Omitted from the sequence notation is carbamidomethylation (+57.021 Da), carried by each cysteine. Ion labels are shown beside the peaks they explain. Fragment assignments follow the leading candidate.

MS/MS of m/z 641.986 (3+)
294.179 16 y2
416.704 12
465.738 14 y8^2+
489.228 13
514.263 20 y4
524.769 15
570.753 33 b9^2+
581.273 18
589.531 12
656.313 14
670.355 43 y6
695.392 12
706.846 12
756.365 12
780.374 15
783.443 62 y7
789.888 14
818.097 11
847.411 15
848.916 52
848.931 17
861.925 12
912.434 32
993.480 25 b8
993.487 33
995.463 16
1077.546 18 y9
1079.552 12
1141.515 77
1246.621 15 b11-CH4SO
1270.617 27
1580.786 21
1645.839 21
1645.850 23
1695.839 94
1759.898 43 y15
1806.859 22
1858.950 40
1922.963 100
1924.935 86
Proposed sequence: YDNRPSLFM(+15.99)LGVGYKF selected as M+1
Confidence in the match: medium, 70%
Close rivals: YDN(+0.98)RPSLFM(+15.99)LGVGYKF (very low, 15%)
Observed mass: 1922.936 Da (M+1 peak)

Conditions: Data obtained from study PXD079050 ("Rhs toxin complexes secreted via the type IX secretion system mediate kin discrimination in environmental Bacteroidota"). Sample species: Chryseobacterium nematophagum. Experimental condition: material: culture supernatant (secreted proteins); time: overnight culture; extract: TCA precipitation. enzyme=trypsin. Acquired on timsTOF HT.